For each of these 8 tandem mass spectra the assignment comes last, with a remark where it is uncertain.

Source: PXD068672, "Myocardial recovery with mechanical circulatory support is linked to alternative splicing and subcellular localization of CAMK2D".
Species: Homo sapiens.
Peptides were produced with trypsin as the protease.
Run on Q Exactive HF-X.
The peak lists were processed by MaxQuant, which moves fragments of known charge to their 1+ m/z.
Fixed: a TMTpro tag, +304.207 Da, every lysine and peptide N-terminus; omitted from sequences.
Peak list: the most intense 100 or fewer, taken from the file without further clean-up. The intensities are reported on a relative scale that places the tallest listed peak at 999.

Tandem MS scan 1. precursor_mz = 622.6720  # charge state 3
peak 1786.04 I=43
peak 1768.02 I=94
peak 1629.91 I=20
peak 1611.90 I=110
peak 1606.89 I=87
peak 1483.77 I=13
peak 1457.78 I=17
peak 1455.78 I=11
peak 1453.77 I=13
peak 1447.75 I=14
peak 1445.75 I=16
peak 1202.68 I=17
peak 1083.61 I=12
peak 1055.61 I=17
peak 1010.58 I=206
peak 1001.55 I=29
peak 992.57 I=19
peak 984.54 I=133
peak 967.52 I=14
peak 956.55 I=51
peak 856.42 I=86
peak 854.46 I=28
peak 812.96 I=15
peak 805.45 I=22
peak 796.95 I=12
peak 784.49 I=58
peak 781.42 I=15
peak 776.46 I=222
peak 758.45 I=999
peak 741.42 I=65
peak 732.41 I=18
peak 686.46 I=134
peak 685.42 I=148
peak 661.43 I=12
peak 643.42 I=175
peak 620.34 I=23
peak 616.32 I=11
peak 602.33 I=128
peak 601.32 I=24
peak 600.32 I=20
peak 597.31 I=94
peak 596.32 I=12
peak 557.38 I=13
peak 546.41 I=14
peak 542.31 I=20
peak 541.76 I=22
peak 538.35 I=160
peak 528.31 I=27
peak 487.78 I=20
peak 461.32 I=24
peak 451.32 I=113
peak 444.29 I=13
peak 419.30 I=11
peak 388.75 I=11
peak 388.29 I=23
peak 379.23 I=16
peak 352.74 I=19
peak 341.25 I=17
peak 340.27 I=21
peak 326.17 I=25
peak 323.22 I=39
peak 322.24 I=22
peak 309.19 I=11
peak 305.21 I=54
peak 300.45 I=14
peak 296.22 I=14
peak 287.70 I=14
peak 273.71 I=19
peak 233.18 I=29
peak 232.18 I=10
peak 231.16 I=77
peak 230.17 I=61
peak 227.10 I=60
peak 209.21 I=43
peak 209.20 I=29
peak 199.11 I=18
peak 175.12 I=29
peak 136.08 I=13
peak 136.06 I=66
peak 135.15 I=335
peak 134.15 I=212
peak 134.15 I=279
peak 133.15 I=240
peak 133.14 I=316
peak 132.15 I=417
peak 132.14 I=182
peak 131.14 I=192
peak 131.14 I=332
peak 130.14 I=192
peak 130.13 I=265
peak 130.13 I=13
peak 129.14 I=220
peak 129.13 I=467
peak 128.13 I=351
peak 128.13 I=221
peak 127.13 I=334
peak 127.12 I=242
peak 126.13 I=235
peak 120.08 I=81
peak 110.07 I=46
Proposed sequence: unidentified
Neutral mass: 1864.994 Da

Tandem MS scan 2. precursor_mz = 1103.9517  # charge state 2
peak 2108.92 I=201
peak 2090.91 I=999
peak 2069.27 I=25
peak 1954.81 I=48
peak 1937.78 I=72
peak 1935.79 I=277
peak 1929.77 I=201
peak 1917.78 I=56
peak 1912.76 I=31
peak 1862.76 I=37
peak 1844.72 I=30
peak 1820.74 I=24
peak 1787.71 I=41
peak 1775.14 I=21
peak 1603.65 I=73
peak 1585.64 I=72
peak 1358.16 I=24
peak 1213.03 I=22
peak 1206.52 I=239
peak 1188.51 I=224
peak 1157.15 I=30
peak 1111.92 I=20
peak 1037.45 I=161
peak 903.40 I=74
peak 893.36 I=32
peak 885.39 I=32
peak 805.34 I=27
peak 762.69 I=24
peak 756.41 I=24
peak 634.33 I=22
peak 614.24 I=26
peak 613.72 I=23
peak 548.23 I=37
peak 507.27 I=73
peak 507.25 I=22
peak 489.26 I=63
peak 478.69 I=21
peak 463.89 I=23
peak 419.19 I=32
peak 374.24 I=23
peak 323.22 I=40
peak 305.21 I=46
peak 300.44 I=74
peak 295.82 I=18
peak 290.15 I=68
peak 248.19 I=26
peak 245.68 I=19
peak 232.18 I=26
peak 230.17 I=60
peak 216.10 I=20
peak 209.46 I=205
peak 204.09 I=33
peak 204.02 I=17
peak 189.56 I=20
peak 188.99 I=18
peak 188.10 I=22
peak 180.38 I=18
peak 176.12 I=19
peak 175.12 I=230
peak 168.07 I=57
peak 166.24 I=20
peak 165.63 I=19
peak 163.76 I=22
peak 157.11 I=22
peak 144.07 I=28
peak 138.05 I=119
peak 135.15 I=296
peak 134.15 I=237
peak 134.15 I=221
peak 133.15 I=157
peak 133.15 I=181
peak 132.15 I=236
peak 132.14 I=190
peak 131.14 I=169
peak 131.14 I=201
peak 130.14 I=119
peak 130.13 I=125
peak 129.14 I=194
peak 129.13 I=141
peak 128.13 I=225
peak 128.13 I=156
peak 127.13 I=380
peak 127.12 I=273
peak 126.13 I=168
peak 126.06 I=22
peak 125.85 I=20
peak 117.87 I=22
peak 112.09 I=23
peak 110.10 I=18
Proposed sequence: unidentified
Neutral mass: 2205.889 Da

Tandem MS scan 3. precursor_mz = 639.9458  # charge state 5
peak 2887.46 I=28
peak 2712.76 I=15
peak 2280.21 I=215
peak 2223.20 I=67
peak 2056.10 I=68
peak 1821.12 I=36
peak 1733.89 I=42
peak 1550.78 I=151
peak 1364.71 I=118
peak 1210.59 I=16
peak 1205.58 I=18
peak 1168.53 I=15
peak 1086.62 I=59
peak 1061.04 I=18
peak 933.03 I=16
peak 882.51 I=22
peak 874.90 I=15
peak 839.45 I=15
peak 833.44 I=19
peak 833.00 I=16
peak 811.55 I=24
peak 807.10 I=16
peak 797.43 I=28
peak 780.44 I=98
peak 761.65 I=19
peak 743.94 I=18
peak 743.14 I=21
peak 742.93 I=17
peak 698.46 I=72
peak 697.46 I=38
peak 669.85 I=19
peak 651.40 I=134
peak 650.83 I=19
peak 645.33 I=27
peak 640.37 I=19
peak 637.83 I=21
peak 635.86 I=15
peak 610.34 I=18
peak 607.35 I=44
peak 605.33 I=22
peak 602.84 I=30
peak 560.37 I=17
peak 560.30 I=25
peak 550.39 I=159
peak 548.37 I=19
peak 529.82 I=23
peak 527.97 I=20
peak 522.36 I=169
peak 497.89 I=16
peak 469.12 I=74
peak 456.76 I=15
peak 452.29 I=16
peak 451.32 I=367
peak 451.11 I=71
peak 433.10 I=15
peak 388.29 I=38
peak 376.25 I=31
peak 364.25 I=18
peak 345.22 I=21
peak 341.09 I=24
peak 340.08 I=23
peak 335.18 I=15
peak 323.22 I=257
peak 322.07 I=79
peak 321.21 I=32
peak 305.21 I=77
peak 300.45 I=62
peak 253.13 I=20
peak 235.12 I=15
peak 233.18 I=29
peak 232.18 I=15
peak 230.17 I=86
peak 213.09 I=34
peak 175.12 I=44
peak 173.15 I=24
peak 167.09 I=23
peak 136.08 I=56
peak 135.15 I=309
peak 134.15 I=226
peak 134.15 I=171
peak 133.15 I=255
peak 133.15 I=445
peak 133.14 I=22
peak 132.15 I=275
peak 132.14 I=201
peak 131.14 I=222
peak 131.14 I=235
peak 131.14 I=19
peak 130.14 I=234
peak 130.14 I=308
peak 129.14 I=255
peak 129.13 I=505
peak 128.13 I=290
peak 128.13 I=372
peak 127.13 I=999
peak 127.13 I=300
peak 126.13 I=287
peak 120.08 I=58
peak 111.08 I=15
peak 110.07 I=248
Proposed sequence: no reliable match
Neutral mass: 3194.693 Da

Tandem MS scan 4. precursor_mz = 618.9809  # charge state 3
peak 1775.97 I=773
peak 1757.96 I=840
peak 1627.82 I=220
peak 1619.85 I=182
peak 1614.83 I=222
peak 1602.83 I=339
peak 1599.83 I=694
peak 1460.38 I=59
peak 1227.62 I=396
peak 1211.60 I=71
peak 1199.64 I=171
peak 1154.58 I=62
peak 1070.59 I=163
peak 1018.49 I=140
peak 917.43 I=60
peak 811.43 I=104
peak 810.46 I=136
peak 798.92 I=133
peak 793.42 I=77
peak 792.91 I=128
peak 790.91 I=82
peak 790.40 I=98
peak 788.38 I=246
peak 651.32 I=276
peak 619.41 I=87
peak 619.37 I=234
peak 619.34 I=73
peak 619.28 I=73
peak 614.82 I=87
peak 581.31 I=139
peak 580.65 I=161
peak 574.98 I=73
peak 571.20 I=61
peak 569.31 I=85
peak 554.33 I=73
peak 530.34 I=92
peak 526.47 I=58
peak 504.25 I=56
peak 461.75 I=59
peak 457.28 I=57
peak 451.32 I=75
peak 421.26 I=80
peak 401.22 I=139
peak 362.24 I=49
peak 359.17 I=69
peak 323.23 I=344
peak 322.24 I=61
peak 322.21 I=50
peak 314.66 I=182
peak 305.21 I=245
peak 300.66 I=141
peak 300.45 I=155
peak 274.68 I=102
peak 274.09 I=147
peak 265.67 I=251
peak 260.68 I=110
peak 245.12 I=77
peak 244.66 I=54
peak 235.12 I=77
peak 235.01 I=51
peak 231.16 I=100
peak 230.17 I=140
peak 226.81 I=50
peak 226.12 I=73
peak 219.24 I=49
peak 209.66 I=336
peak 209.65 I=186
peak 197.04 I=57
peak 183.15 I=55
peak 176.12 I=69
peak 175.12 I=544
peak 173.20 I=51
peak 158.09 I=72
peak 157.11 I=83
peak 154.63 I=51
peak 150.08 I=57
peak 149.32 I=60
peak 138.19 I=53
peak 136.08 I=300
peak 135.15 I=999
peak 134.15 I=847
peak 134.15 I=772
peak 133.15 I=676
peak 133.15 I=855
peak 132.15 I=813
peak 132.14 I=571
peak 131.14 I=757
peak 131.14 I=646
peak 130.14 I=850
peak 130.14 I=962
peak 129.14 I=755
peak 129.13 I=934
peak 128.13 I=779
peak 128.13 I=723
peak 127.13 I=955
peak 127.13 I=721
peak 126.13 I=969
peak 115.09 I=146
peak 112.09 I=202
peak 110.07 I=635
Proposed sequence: RS(ph)PLTQHFQNSR - 95%
Formula: C70[13C]7H125N24[15N]2O25P
Error: -0.7 ppm
Neutral mass: 1853.921 Da
Identified fragments: y1 at 175.12, y4 at 504.25, y5 at 651.32, y6 at 788.38, y10 at 1227.62, b1^2 at 231.16, b2^2 at 314.66, y1-18 at 157.11, y1-17 at 158.09, y2-17 at 245.12, y3-17 at 359.17, b2-98 at 530.34, b2-98^2 at 265.67, b5-98^2 at 421.26, imm H at 110.07, imm R-17 at 112.09, whole tag at 305.21, reporter at 126.13, reporter at 127.13, reporter at 127.13, reporter at 128.13, reporter at 128.13, reporter at 129.13, reporter at 129.14, reporter at 130.14, reporter at 130.14, reporter at 131.14, reporter at 131.14, reporter at 132.14, reporter at 132.15, reporter at 133.15, reporter at 133.15, reporter at 134.15, reporter at 134.15, reporter at 135.15, y1 M+1 at 176.12

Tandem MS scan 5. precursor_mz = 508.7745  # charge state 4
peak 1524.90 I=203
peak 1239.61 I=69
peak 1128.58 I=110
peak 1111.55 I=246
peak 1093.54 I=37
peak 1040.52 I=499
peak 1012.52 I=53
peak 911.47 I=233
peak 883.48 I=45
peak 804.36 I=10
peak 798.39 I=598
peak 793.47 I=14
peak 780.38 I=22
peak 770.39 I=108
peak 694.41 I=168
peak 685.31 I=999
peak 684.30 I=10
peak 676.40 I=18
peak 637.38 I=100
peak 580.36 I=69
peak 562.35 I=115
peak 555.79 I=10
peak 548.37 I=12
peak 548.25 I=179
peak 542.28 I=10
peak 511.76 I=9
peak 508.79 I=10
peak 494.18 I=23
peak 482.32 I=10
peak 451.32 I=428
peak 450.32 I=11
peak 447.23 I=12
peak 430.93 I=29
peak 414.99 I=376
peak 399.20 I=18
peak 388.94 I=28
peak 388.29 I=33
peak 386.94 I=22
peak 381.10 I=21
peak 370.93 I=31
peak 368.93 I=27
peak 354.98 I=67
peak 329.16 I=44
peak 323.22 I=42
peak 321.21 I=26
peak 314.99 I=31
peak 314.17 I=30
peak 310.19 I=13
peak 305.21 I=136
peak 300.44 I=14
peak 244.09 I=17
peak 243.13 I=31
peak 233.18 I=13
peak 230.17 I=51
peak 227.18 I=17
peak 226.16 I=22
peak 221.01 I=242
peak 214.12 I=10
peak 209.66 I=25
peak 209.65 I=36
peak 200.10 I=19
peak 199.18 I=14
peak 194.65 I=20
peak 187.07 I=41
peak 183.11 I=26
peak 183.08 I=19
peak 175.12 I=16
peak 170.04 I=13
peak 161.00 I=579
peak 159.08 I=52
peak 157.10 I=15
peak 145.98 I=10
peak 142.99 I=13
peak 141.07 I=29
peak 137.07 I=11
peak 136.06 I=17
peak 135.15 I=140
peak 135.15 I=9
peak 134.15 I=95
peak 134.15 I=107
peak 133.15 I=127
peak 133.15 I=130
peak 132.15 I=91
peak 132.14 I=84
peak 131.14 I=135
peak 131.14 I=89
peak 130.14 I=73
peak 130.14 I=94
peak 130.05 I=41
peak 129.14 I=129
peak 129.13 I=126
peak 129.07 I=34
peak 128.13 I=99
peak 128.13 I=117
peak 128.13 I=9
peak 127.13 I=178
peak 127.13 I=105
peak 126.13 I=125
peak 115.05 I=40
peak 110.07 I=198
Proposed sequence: APPPPGS(ph)GPPVQDK - 25%; else something else - 75%
Neutral mass: 2031.069 Da
Identified fragments: y1 at 451.32, y1^2 at 226.16, y3 at 694.41, y4 at 793.47, b10 at 1239.61, y3-18 at 676.40, whole tag at 305.21, reporter at 126.13, reporter at 127.13, reporter at 127.13, reporter at 128.13, reporter at 128.13, reporter at 128.13, reporter at 129.13, reporter at 129.14, reporter at 130.14, reporter at 130.14, reporter at 131.14, reporter at 131.14, reporter at 132.14, reporter at 132.15, reporter at 133.15, reporter at 133.15, reporter at 134.15, reporter at 134.15, reporter at 135.15, reporter at 135.15

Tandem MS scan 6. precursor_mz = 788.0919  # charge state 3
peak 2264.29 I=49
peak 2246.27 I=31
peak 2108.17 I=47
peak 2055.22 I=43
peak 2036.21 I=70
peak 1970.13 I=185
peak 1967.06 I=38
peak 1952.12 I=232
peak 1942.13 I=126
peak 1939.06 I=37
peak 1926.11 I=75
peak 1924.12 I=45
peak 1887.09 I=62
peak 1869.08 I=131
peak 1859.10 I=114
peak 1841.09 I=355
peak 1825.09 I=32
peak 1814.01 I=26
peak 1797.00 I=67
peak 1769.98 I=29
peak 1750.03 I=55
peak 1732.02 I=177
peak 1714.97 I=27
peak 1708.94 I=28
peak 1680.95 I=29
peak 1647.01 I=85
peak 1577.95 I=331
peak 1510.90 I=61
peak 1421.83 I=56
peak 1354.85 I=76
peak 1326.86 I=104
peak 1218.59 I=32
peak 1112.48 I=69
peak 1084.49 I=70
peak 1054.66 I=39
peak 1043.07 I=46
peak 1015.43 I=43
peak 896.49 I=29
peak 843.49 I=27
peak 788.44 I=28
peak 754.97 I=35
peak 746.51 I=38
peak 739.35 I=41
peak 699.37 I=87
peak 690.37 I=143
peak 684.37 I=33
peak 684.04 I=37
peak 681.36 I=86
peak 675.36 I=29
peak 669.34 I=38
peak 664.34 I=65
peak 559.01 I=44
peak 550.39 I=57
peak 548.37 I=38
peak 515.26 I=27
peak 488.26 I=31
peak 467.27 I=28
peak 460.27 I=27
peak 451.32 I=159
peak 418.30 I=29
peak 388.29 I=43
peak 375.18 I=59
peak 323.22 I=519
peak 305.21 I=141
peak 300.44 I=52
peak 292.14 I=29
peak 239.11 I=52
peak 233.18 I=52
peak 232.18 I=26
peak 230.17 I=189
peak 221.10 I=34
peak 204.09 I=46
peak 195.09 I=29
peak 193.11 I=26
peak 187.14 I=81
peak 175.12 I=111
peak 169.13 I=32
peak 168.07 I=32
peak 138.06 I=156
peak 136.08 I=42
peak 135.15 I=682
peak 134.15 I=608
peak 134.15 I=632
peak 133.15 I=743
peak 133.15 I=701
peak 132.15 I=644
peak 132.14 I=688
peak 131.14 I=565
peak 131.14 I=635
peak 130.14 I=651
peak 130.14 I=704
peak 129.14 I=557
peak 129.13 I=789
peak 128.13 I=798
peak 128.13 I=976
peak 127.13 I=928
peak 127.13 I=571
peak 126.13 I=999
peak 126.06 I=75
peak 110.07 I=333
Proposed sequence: no confident match
Neutral mass: 2361.254 Da

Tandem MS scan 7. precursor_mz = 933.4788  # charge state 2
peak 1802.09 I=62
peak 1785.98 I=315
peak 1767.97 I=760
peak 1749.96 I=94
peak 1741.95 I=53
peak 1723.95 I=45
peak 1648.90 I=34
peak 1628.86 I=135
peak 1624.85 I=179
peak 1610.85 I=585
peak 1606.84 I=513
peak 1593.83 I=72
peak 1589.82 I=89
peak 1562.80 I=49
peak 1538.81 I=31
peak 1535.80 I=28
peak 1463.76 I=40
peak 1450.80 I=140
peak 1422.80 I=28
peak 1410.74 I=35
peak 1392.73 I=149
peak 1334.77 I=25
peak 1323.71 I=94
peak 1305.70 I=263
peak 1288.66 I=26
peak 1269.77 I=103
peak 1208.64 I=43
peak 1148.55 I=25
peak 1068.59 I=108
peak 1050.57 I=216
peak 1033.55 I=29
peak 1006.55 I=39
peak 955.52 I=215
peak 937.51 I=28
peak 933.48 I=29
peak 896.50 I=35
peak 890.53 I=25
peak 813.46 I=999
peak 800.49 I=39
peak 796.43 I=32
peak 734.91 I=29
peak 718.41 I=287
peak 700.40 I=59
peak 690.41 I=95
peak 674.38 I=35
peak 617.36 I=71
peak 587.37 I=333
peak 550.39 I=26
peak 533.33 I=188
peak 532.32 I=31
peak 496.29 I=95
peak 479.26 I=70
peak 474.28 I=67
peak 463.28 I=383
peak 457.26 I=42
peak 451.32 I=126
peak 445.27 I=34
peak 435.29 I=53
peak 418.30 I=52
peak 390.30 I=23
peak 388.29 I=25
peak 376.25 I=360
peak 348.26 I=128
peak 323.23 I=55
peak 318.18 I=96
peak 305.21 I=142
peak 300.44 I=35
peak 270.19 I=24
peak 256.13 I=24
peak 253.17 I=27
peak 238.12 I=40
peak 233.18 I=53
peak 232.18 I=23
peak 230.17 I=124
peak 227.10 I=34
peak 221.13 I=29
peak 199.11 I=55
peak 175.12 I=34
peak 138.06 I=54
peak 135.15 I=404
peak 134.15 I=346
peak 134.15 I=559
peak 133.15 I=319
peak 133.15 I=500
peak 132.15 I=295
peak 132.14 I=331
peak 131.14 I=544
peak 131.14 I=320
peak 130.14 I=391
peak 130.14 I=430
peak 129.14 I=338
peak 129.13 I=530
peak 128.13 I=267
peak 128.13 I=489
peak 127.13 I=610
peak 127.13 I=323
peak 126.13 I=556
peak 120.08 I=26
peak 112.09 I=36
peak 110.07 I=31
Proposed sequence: AVT(ph)SS(ph)RRGLLWR - 20%; else AVTS(ph)S(ph)RRGLLWR - 15%; else AVT(ph)S(ph)SRRGLLWR - 5%; else something else - 60%
The peaks do not settle the modification site.
Neutral mass: 1864.943 Da
Identified fragments (top candidate): y1 at 175.12, y3 at 474.28, y4 at 587.37, y6 at 800.49, b1 at 376.25, y3-17 at 457.26, y11-98 at 1392.73, a1 at 348.26, precursor^2 at 933.48, imm R-17 at 112.09, whole tag at 305.21, reporter at 126.13, reporter at 127.13, reporter at 127.13, reporter at 128.13, reporter at 128.13, reporter at 129.13, reporter at 129.14, reporter at 130.14, reporter at 130.14, reporter at 131.14, reporter at 131.14, reporter at 132.14, reporter at 132.15, reporter at 133.15, reporter at 133.15, reporter at 134.15, reporter at 134.15, reporter at 135.15

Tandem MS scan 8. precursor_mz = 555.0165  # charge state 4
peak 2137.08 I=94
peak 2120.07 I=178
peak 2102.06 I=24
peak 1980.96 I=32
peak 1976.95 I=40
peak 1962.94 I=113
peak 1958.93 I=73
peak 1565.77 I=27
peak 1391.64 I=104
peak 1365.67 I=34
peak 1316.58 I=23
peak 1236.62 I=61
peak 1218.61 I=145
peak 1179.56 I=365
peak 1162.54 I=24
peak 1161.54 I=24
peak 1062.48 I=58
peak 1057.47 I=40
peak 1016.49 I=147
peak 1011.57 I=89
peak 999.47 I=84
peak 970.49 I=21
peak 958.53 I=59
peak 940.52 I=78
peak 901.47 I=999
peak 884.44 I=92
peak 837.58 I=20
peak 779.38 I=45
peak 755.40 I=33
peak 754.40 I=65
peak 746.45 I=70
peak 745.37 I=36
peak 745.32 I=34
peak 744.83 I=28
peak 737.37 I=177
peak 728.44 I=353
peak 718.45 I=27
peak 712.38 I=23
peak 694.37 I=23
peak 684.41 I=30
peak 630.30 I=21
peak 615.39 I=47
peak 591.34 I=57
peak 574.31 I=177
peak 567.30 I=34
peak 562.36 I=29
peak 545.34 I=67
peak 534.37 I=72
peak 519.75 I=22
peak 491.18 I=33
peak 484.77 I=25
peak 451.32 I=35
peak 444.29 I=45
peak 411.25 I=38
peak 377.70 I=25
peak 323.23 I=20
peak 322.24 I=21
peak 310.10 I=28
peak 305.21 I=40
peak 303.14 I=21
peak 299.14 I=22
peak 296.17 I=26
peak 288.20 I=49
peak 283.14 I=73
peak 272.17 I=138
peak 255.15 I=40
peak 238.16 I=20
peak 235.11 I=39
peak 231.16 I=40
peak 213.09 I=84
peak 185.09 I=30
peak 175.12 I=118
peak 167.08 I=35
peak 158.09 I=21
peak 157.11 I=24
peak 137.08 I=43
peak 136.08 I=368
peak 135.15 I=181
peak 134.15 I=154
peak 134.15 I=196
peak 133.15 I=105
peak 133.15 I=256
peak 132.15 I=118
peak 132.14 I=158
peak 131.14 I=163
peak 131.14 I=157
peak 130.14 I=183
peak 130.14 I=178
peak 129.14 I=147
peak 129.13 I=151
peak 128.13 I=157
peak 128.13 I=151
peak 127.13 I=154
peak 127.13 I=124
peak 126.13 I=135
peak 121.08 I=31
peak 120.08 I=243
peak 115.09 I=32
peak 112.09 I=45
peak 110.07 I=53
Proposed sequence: RTPS(ph)PDYDFYYRPR - 99%
Formula: C92[13C]7H143N24[15N]2O30P
Error: -0.3 ppm
Neutral mass: 2216.037 Da
Identified fragments: y1 at 175.12, y2 at 272.17, y4 at 591.34, y4^2 at 296.17, y5 at 754.40, y5^2 at 377.70, y6 at 901.47, y7 at 1016.49, y8 at 1179.56, y10 at 1391.64, b1^2 at 231.16, b2 at 562.36, b6^2 at 519.75, b8 at 1316.58, y1-18 at 157.11, y1-17 at 158.09, y2-17 at 255.15, y3-17 at 411.25, y4-17 at 574.31, y5-17 at 737.37, y6-17 at 884.44, y7-17 at 999.47, y8-18 at 1161.54, b2-17 at 545.34, b4-98 at 728.44, b6-98 at 940.52, b8-98 at 1218.61, b9-98 at 1365.67, a2 at 534.37, PD-28 internal at 185.09, PD internal at 213.09, PDYD internal at 491.18, FYYR internal at 630.30, imm R-17 at 112.09, imm F at 120.08, imm Y at 136.08, whole tag at 305.21, reporter at 126.13, reporter at 127.13, reporter at 127.13, reporter at 128.13, reporter at 128.13, reporter at 129.13, reporter at 129.14, reporter at 130.14, reporter at 130.14, reporter at 131.14, reporter at 131.14, reporter at 132.14, reporter at 132.15, reporter at 133.15, reporter at 133.15, reporter at 134.15, reporter at 134.15, reporter at 135.15, imm F M+1 at 121.08, imm Y M+1 at 137.08, y5 M+1 at 755.40, y8-18 M+1 at 1162.54